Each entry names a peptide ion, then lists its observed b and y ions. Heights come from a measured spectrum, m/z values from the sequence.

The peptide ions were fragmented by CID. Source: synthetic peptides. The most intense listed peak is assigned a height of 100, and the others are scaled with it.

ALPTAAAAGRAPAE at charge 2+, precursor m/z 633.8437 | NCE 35
219.098 | 2% <y2>
316.150 | 29% <y3>
387.187 | 20% <y4>
440.754 | 1% <b10^2+>
454.266 | 5% <b5>
476.272 | 2% <b11^2+>
525.303 | 16% <b6>
541.783 | 100% <y12^2+>
543.289 | 14% <y5>
560.317 | 9% <b13^2+>
596.340 | 16% <b7>
598.325 | 3% <y13^2+>
600.310 | 49% <y6>
667.377 | 32% <b8>
671.347 | 24% <y7>
724.399 | 8% <b9>
742.384 | 17% <y8>
813.421 | 13% <y9>
880.500 | 32% <b10>
884.458 | 3% <y10>
951.537 | 64% <b11>
1082.559 | 3% <y12>
1119.627 | 2% <b13>

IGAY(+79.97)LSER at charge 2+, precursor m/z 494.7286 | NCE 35
171.113 | 12% <b2>
175.119 | 10% <y1>
242.150 | 8% <b3>
304.162 | 9% <y2>
374.157 | 1% <y5^2+>
391.194 | 28% <y3>
409.676 | 83% <y6^2+>
438.187 | 83% <y7^2+>
485.180 | 29% <b4>
504.278 | 37% <y4>
598.264 | 11% <b5>
685.296 | 2% <b6>
747.307 | 37% <y5>
814.338 | 8% <b7>
818.344 | 50% <y6>
875.366 | 100% <y7>

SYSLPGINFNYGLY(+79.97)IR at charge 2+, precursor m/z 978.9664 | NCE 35
338.135 | 3% <b3>
531.233 | 5% <y3>
644.317 | 1% <y4>
701.338 | 11% <y5>
705.334 | 2% <y11^2+>
718.377 | 3% <b7>
753.861 | 100% <y12^2+>
810.403 | 16% <y13^2+>
832.420 | 2% <b8>
853.919 | 6% <y14^2+>
864.402 | 5% <y6>
1093.531 | 1% <b10>
1125.513 | 7% <y8>
1239.556 | 22% <y9>
1256.595 | 3% <b11>
1352.640 | 2% <y10>
1409.661 | 4% <y11>
1426.700 | 2% <b13>
1506.714 | 31% <y12>
1669.730 | 1% <b14>

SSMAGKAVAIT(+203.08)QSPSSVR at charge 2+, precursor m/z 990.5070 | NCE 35
306.112 | 2% <b3>
377.149 | 10% <b4>
434.170 | 7% <b5>
448.251 | 2% <y4>
458.750 | 2% <b10^2+>
545.304 | 54% <y5>
562.265 | 27% <b6>
632.336 | 74% <y6>
633.302 | 76% <b7>
732.371 | 100% <b8>
760.395 | 33% <y7>
773.925 | 2% <y13^2+>
802.436 | 14% <y14^2+>
803.408 | 58% <b9>
810.401 | 2% <b15^2+>
837.955 | 5% <y15^2+>
903.451 | 12% <b17^2+>
916.492 | 100% <b10>
1064.522 | 72% <y8>
1177.606 | 40% <y9>
1220.619 | 1% <b11>
1248.643 | 86% <y10>
1347.711 | 43% <y11>
1348.678 | 35% <b12>
1418.749 | 41% <y12>
1435.710 | 3% <b13>
1603.865 | 26% <y14>
1805.943 | 4% <y16>

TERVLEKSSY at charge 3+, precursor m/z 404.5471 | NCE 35
182.081 | 20% <y1>
231.098 | 10% <b2>
242.624 | 1% <y4^2+>
243.637 | 7% <b4^2+>
269.113 | 3% <y2>
300.179 | 17% <b5^2+>
307.145 | 1% <y5^2+>
356.145 | 5% <y3>
363.687 | 15% <y6^2+>
364.701 | 8% <b6^2+>
387.199 | 13% <b3>
428.748 | 2% <b7^2+>
472.264 | 3% <b8^2+>
484.240 | 16% <y4>
486.267 | 17% <b4>
491.272 | 69% <y8^2+>
515.780 | 28% <b9^2+>
555.793 | 100% <y9^2+>
599.351 | 6% <b5>
613.283 | 48% <y5>
726.367 | 7% <y6>
728.394 | 4% <b6>

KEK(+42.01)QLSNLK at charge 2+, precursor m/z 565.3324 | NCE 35
258.145 | 2% <b2>
260.197 | 7% <y2>
374.240 | 5% <y3>
378.716 | 1% <b6^2+>
428.250 | 8% <b3>
435.738 | 3% <b7^2+>
436.764 | 5% <y7^2+>
461.272 | 18% <y4>
492.280 | 12% <b8^2+>
501.285 | 10% <y8^2+>
556.309 | 100% <b4>
574.356 | 10% <y5>
669.393 | 12% <b5>
702.414 | 14% <y6>
756.425 | 5% <b6>
870.468 | 17% <b7>
872.520 | 27% <y7>
983.552 | 29% <b8>
1001.563 | 45% <y8>

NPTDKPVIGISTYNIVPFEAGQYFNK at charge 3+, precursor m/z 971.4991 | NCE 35
408.224 | 1% <y3>
428.178 | 1% <b4>
556.273 | 2% <b5>
571.287 | 4% <y4>
600.788 | 17% <y10^2+>
650.322 | 7% <y11^2+>
693.867 | 2% <b13^2+>
699.346 | 1% <y5>
750.888 | 9% <b14^2+>
752.394 | 7% <b7>
756.367 | 7% <y6>
807.430 | 42% <b15^2+>
827.405 | 5% <y7>
845.417 | 2% <y14^2+>
856.965 | 47% <b16^2+>
865.478 | 7% <b8>
895.941 | 2% <y15^2+>
905.491 | 1% <b17^2+>
922.499 | 3% <b9>
939.457 | 3% <y16^2+>
956.447 | 4% <y8>
1024.510 | 1% <y18^2+>
1035.583 | 6% <b10>
1043.546 | 4% <b19^2+>
1079.065 | 2% <b20^2+>
1103.516 | 2% <y9>
1107.576 | 1% <b21^2+>
1122.615 | 2% <b11>
1171.605 | 6% <b22^2+>
1200.568 | 100% <y10>
1253.137 | 5% <b23^2+>
1299.637 | 33% <y11>
1300.673 | 18% <y23^2+>
1326.671 | 6% <b24^2+>
1386.726 | 2% <b13>
1412.721 | 3% <y12>
1500.769 | 1% <b14>
1526.764 | 4% <y13>
1613.853 | 2% <b15>
1712.922 | 7% <b16>

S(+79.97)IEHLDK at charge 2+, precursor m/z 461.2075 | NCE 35
147.113 | 29% <y1>
256.645 | 2% <y4^2+>
262.140 | 41% <y2>
281.090 | 23% <b2>
321.166 | 8% <y5^2+>
330.641 | 2% <b5^2+>
375.224 | 22% <y3>
377.708 | 63% <y6^2+>
388.155 | 14% <b6^2+>
410.132 | 13% <b3>
512.283 | 76% <y4>
547.191 | 14% <b4>
641.325 | 100% <y5>
660.275 | 29% <b5>
775.302 | 48% <b6>

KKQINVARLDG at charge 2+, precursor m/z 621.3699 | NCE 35
257.197 | 8% <b2>
385.256 | 3% <b3>
460.251 | 7% <y4>
469.798 | 15% <b8^2+>
493.275 | 1% <y9^2+>
498.340 | 8% <b4>
526.340 | 15% <b9^2+>
531.289 | 17% <y5>
557.322 | 100% <y10^2+>
583.854 | 72% <b10^2+>
612.383 | 34% <b5>
630.357 | 7% <y6>
711.451 | 5% <b6>
744.400 | 36% <y7>
782.488 | 7% <b7>
857.484 | 43% <y8>
938.589 | 1% <b8>
985.543 | 70% <y9>
1113.637 | 11% <y10>

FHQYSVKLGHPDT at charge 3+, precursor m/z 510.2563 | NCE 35
235.092 | 15% <y2>
285.135 | 70% <b2>
332.145 | 65% <y3>
381.682 | 10% <b6^2+>
384.206 | 5% <y7^2+>
413.193 | 15% <b3>
477.256 | 40% <y9^2+>
502.272 | 5% <b8^2+>
526.226 | 30% <y5>
558.788 | 15% <y10^2+>
576.257 | 10% <b4>
599.312 | 100% <b10^2+>
622.817 | 90% <y11^2+>
639.310 | 25% <y6>
663.289 | 5% <b5>
691.347 | 25% <y12^2+>
705.352 | 10% <b12^2+>
762.357 | 20% <b6>
767.405 | 10% <y7>

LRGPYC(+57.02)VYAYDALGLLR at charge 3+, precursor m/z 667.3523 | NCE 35
288.203 | 8% <y2>
374.184 | 1% <b6^2+>
401.287 | 13% <y3>
423.718 | 6% <b7^2+>
424.267 | 3% <b4>
458.309 | 85% <y4>
460.764 | 8% <y8^2+>
496.282 | 3% <y9^2+>
505.250 | 10% <b8^2+>
540.768 | 22% <b9^2+>
571.393 | 22% <y5>
577.814 | 8% <y10^2+>
587.330 | 2% <b5>
622.300 | 25% <b10^2+>
642.430 | 13% <y6>
679.814 | 11% <b11^2+>
715.332 | 41% <b12^2+>
747.361 | 2% <b6>
757.457 | 31% <y7>
771.874 | 100% <b13^2+>
800.385 | 26% <b14^2+>
846.429 | 9% <b7>
856.927 | 30% <b15^2+>
913.469 | 21% <b16^2+>
920.520 | 25% <y8>
991.557 | 13% <y9>
1009.492 | 4% <b8>
1080.530 | 5% <b9>
1154.620 | 6% <y10>